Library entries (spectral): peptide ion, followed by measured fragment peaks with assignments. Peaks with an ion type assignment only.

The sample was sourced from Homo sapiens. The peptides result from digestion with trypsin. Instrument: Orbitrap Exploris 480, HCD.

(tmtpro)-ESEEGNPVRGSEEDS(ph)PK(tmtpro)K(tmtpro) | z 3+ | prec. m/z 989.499
980.675:999 y3
945.427:755 b15-H3PO4 2+ 13C
305.214:529 tag ion
451.320:513 y1
490.841:458 y3 2+
434.257:412 b1
1820.828:373 b14 13C
950.439:366 b6
944.928:358 b15-H3PO4 2+
910.418:334 b14 2+
1049.697:291 y4-H3PO4
779.375:234 b4
650.330:185 b3
1819.824:180 b14
651.833:133 b9 2+
853.405:126 b13 2+ 13C
525.351:113 y4-H3PO4 2+
983.831:107 prec-NH3 3+
852.906:96 b13 2+
1146.554:94 b8
406.264:90 a1
521.289:78 b2
956.844:69 prec-H3PO4 3+
Confidence: 99%

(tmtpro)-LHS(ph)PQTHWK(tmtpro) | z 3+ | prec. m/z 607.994
451.320:999 y1
637.399:624 y2
110.071:403 immonium H
418.298:345 b1
624.380:316 b3-H3PO4
305.214:263 tag ion
226.118:245 internal PQ
575.333:220 prec-H3PO4 3+
774.459:180 y3
390.304:175 a1
425.249:156 b5-H3PO4 2+
550.811:135 y6 2+
653.853:121 y8-H3PO4 2+
387.732:104 y3 2+
875.509:92 y4
555.357:91 b2
1100.614:86 y6
239.114:74 internal TH
544.303:74 b7-H3PO4 2+
361.220:71 b4-H3PO4 2+
849.492:68 b5-H3PO4
198.124:63 internal PQ-CO
475.773:54 b6-H3PO4 2+
527.362:52 a2
438.258:52 y4 2+
327.167:50 internal PQT
515.755:46 b6-H2O 2+
324.145:38 internal HW
312.693:37 b3-H3PO4 2+
Confidence: 99%

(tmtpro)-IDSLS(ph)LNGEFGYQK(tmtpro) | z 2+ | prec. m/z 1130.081
451.320:999 y1
533.326:915 b2
1081.091:660 prec-H3PO4 2+
305.214:583 tag ion
418.299:495 b1
799.462:482 y4
946.532:450 y5
802.465:432 b5-H3PO4
579.378:384 y2
1132.595:356 y7
620.359:349 b3
733.442:272 b4
390.304:268 a1
1215.654:225 b9-H3PO4
915.549:221 b6-H3PO4
1029.590:211 b7-H3PO4
562.353:191 y2-NH3
1428.751:171 y10-H3PO4
1246.644:163 y8
742.441:151 y3
1628.857:138 y12-H3PO4
705.451:126 a4
1419.746:117 b11-H3PO4
1362.731:116 b10-H3PO4
561.368:112 y2-H2O
136.076:109 immonium Y
1710.877:102 b13-H3PO4
1086.611:90 b8-H3PO4
592.364:84 a3
120.081:84 immonium F
1075.579:78 y6
1359.725:65 y9
1057.566:61 y6-H2O
Confidence: 99%